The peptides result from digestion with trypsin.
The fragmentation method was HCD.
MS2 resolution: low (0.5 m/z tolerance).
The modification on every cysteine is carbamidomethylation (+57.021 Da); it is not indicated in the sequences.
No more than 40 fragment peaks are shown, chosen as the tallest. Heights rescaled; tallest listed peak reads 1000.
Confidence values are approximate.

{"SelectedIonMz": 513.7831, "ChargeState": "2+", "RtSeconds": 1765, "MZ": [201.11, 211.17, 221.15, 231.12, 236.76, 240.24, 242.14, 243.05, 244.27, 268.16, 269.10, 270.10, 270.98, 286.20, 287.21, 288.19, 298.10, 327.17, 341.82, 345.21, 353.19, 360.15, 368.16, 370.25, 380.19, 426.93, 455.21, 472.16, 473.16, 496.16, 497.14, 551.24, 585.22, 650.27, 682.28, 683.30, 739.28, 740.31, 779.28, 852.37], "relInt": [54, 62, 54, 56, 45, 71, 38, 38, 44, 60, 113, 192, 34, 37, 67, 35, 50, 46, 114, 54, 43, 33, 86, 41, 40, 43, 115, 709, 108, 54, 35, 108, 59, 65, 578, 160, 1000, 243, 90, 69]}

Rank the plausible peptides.
SSIGPIPAER (almost certain, 99%)

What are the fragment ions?
739.28 [y7]; 472.16 [y4]; 682.28 [y6]; 740.31 [y7 13C]; 270.10 [b3-H2O]; 683.30 [y6 13C]; 455.21 [y4-NH3]; 341.82 [y6++]; 473.16 [y4 13C]; 585.22 [y5]; 345.21 [b4]; 327.17 [b4-H2O]; 370.25 [y7++]